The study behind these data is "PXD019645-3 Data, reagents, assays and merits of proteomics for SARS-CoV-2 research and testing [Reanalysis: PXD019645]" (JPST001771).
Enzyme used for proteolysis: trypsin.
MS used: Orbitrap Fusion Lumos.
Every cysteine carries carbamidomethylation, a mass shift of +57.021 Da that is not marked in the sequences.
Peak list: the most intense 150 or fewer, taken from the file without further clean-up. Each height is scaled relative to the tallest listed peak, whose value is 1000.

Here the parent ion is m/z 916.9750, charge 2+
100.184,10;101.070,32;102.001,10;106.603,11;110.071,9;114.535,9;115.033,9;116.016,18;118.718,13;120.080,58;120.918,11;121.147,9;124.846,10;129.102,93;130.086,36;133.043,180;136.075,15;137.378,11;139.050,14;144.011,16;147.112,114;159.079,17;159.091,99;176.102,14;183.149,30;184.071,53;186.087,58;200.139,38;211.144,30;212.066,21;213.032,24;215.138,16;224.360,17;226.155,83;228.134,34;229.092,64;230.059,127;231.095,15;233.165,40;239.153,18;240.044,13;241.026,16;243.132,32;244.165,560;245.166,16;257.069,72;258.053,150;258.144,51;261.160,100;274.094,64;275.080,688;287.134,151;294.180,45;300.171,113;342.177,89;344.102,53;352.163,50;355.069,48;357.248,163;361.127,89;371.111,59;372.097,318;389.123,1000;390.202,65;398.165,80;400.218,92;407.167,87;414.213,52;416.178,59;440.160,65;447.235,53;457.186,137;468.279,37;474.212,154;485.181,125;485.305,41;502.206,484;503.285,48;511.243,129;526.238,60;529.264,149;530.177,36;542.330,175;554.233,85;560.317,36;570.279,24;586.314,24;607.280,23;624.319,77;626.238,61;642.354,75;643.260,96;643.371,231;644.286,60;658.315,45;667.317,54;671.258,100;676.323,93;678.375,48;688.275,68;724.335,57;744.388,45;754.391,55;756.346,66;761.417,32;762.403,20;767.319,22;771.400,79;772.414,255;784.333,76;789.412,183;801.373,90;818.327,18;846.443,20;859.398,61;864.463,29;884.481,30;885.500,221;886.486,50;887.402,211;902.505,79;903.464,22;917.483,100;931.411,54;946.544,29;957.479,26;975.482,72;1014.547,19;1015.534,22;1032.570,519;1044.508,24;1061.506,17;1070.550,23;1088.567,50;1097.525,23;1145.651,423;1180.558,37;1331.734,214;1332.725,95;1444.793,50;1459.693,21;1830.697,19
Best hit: CNNLWLFLETGQLPK
How sure: very high
Other possibilities: none found
Calculated mass: 1831.9291 Da | Error: +3.5 ppm | Intensity explained: 67% | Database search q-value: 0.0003 | Residues whose order the peaks leave open: C1-N2
Interpreted peaks: 147.112 y1 +K, 244.165 y2 +P, 357.248 y3 +L, 485.305 y4 +Q, 542.330 y5 +G, 643.371 y6 +T, 772.414 y7 +E, 885.500 y8 +L, 1032.570 y9 +F, 1145.651 y10 +L, 1331.734 y11 +W, 275.080 b2 +CN, 389.123 b3 +N, 502.206 b4 +L, 801.373 b6 +WL, 1061.506 b8 +FL, 129.102 y1-18, 130.086 y1-17, 226.155 y2-18, 468.279 y4-17, 1014.547 y9-18, 1015.534 y9-17, 257.069 b2-18, 258.053 b2-17, 371.111 b3-18, 372.097 b3-17, 485.181 b4-17, 671.258 b5-17, 784.333 b6-17, 931.411 b7-17, 133.043 a1, 361.127 a3, 474.212 a4, 183.149 internal-LP-28, 186.087 internal-GQ, 200.139 internal-NL-28, 211.144 internal-LP, 215.138 internal-LE-28, 228.134 internal-NL, 229.092 internal-NN, 231.095 internal-ET, 233.165 internal-LF-28, 243.132 internal-LE, 261.160 internal-LF, 287.134 internal-TGQ, 300.171 internal-LW, 342.177 internal-NNL, 390.202 internal-FLE, 400.218 internal-TGQL, 414.213 internal-NLW, 416.178 internal-ETGQ, 447.235 internal-WLF, 503.285 internal-LFLE, 560.317 internal-LWLF, 101.070 immonium Q, 120.080 immonium F, 159.091 immonium W, 245.166 y2 isotope